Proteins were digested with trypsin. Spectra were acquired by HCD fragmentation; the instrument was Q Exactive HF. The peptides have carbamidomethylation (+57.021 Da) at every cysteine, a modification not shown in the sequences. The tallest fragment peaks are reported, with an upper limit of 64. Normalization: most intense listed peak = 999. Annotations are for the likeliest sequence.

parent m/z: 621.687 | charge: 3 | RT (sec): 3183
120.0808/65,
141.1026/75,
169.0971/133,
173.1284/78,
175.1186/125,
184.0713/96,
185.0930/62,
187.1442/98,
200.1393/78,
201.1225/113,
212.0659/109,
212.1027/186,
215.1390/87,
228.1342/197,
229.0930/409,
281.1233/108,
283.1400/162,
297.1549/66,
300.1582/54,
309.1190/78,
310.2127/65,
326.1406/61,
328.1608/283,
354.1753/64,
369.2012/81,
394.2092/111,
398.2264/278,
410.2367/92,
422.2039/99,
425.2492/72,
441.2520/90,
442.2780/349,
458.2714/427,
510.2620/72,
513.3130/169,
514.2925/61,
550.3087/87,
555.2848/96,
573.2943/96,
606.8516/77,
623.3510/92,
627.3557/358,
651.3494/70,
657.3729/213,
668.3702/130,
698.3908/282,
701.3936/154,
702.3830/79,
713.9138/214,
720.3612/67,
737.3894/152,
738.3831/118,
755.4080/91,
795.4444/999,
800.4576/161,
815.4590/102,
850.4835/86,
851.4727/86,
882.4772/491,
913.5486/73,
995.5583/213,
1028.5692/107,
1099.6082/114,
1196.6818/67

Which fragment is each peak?
mz,ion
175.1186,y1 +R
442.2780,y4 +PIG
513.3130,y5 +A
627.3557,y6 +N
698.3908,y7 +A
795.4444,y8 +P
398.2264,y8++
882.4772,y9 +S
995.5583,y10 +L
229.0930,b2 +NN
328.1608,b3 +V
555.2848,b5 +LN
668.3702,b6 +I
755.4080,b7 +S
425.2492,y4-NH3
212.0659,b2-NH3
651.3494,b6-NH3
737.3894,b7-H2O
738.3831,b7-NH3
850.4835,b8-H2O
141.1026,int. PA-CO
169.0971,int. PA
173.1284,int. IS-CO
185.0930,int. SP
200.1393,int. LN-CO
201.1225,int. IS
228.1342,int. LN
283.1400,int. PAN
354.1753,int. PANA

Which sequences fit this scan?
NNVLNISILSPANAPIGR, probability 99%